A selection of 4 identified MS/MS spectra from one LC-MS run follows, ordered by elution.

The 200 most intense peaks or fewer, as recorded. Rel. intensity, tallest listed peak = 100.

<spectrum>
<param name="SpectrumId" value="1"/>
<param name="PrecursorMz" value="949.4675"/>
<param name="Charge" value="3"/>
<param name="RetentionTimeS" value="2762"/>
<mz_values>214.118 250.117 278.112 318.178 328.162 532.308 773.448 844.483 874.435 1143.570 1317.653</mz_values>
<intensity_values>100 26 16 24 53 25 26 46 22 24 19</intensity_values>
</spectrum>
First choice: NVNYAFVEYHQSHDANIALQTLNGK
How sure: 90%
Peak identities: 318.178 = y3 | 532.308 = y5 | 773.448 = y7 | 844.483 = y8 | 214.118 = b2 | 328.162 = b3 | 250.117 = internal-NY-CO | 278.112 = internal-NY

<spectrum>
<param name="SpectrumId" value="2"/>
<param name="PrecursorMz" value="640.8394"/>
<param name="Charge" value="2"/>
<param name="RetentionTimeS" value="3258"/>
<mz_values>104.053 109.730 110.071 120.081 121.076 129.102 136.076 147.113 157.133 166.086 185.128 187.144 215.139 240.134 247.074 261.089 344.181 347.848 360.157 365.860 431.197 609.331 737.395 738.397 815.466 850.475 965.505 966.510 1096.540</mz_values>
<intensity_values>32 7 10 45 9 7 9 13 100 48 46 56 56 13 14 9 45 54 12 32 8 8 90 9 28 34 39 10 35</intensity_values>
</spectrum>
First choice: AIMDLGASVTFR
How sure: 90%
Peak identities: 609.331 = y5 | 737.395 = y7 | 850.475 = y8 | 965.505 = y9 | 1096.540 = y10 | 185.128 = b2 | 431.197 = b4 | 157.133 = a2 | 247.074 = internal-MD | 360.157 = internal-IMD | 104.053 = immonium M | 120.081 = immonium F | 738.397 = y7 iso1 | 966.510 = y9 iso1

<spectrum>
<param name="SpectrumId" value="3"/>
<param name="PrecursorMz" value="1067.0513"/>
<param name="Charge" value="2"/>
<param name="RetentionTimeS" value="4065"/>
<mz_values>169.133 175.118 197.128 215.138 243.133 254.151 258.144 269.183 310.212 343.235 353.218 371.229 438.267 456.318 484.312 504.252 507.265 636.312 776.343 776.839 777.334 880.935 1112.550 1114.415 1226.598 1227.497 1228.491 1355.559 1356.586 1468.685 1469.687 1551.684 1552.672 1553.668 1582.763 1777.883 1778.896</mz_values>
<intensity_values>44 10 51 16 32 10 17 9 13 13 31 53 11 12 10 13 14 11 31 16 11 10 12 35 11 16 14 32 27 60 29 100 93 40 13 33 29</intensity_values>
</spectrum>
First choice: ELIPVINQNSEFLEANFR
How sure: 90%
Peak identities: 175.118 = y1 | 507.265 = y4 | 636.312 = y5 | 1112.550 = y9 | 1226.598 = y10 | 1468.685 = y12 | 1777.883 = y15 | 243.133 = b2 | 880.935 = y15-NH3²⁺ | 215.138 = a2 | 310.212 = internal-IPV | 1469.687 = y12 iso1 | 1778.896 = y15 iso1

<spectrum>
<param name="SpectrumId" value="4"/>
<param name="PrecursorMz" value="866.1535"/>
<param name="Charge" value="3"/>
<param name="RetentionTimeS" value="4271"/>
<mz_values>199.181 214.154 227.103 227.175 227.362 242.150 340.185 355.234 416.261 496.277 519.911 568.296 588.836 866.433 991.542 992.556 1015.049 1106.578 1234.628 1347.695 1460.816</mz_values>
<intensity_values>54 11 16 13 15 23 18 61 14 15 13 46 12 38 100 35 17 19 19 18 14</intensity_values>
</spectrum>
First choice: LIQLTPELLDIIQDPVQNHQLR
How sure: 90%
Peak identities: 416.261 = y3 | 991.542 = y8 | 496.277 = y8²⁺ | 1106.578 = y9 | 1234.628 = y10 | 227.175 = b2 | 355.234 = b3 | 199.181 = a2 | 214.154 = internal-IQ-CO | 227.103 = internal-PE | 242.150 = internal-IQ | 340.185 = internal-PEL | 568.296 = internal-PELLD

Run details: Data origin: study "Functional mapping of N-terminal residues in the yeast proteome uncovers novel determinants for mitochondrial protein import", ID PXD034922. Species: Saccharomyces cerevisiae. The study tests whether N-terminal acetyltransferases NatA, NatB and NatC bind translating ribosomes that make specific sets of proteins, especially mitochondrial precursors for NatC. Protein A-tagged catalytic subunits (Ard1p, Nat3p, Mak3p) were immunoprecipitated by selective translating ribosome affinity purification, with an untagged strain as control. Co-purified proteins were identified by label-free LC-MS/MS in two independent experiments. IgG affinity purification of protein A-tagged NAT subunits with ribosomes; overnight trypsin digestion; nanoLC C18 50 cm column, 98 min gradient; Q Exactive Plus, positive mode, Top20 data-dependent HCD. Protease: trypsin. Fragmentation used: HCD.